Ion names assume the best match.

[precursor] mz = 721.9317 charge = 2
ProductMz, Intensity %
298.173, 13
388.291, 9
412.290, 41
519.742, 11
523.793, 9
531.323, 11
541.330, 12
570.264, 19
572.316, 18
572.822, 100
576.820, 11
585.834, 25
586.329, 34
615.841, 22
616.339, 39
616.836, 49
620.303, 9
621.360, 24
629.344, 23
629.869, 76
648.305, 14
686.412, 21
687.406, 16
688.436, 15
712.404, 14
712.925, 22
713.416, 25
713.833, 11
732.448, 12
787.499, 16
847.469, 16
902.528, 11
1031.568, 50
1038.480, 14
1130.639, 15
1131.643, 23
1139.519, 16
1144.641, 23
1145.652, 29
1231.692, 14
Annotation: {"388.291": "y3", "688.436": "y6", "787.499": "y7", "902.528": "y8", "1031.568": "y9", "1130.639": "y10", "629.869": "y11++", "686.412": "y12++", "412.290": "b4", "541.330": "b5", "621.360": "y11-NH3++", "712.925": "prec-H2O++", "713.416": "prec-NH3++"}
ID: ALKVEDVNSVLKK - very high
Share of listed intensity explained: 36% | Cleavages seen: 8 of 12 | Precursor neutral mass: 1441.849 Da | Order not fixed by the main ion series: N8-V10, L11-K13

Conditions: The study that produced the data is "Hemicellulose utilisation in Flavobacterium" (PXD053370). Taxon: Flavobacterium sp. F52. Sample conditions: strain: DSM2064 (UW101); material: whole cells; medium: minimal A medium with xyloglucan. Proteins were subjected to digestion with trypsin. The mass spectrometer was Orbitrap Fusion.